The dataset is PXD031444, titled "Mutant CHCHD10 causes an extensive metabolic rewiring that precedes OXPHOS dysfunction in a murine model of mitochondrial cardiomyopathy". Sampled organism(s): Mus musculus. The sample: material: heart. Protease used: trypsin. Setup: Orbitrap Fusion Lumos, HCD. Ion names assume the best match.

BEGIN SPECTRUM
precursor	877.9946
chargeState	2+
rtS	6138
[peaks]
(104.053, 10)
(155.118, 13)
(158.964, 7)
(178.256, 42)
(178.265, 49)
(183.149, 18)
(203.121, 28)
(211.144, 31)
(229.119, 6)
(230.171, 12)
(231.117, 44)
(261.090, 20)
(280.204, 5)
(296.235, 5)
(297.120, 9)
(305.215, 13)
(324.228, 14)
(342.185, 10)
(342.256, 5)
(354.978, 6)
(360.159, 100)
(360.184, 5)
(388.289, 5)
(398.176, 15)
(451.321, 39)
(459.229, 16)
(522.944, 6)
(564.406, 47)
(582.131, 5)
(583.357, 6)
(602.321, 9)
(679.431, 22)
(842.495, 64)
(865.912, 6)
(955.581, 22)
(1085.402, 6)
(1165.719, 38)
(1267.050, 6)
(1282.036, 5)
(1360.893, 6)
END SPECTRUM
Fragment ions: 451.321: y1, 564.406: y2, 679.431: y3, 842.495: y4, 955.581: y5, 1165.719: y7, 583.357: y7²⁺, 231.117: b2, 360.159: b3, 459.229: b4, 203.121: a2, 183.149: internal PL-CO, 211.144: internal PL, 229.119: internal EV, 261.090: internal ME, 324.228: internal PLI, 342.185: internal MPL, 602.321: internal PLIYD, 104.053: immonium M, 305.215: tag ion
Candidate: VMEVMPLIYDLK[+304.2071] (confident, 99%)
PTMs: a TMTpro tag on K12 | Elemental formula: C75[13C]7H136N14[15N]2O21S2 | Calculated monoisotopic mass: 1753.9683 Da | Precursor mass error: +3.6 ppm | Cleavages seen: 9 of 11 | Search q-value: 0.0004 | Order taken from the database: V1-M2, P6-L7